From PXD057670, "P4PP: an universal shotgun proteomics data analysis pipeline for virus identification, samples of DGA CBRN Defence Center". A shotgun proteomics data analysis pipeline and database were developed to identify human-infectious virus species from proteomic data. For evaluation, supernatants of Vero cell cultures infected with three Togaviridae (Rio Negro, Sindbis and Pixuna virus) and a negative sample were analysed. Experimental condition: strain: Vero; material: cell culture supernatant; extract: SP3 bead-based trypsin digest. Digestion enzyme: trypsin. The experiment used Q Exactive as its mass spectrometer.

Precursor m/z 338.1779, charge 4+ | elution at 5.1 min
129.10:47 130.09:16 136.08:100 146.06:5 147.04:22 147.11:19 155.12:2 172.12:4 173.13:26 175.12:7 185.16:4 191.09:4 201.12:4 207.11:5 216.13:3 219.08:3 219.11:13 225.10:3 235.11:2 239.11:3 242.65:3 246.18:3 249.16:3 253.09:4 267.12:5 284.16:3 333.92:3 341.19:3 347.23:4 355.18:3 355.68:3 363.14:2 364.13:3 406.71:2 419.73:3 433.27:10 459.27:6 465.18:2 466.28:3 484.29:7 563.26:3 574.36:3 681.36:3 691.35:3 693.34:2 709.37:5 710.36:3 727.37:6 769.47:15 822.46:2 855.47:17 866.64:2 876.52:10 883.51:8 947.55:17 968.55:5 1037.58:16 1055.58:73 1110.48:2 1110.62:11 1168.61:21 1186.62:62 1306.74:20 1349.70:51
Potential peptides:
  YMSLKQDHTVK (almost certain)
Modifications: none
Chemical formula: C59H96N16O18S
Monoisotopic mass: 1348.6809 Da
Mass error: +1.2 ppm
Intensity explained: 64%
Bond coverage: 9 of 10
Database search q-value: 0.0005
Order taken from the database: Q6-D7
Annotation: 147.11 = y1 | 246.18 = y2 | 347.23 = y3 | 484.29 = y4 | 242.65 = y4++ | 727.37 = y6 | 855.47 = y7 | 968.55 = y8 | 1055.58 = y9 | 1186.62 = y10 | 130.09 = y1-NH3 | 466.28 = y4-H2O | 709.37 = y6-H2O | 355.18 = y6-H2O++ | 1037.58 = y9-H2O | 1168.61 = y10-H2O | 267.12 = a2 | 333.92 = prec-NH3++++ | 1349.70 = prec | 173.13 = int SL-CO | 191.09 = int MS-CO | 201.12 = int SL | 219.08 = int MS | 225.10 = int DH-CO | 239.11 = int HT | 253.09 = int DH | 136.08 = imm(Y)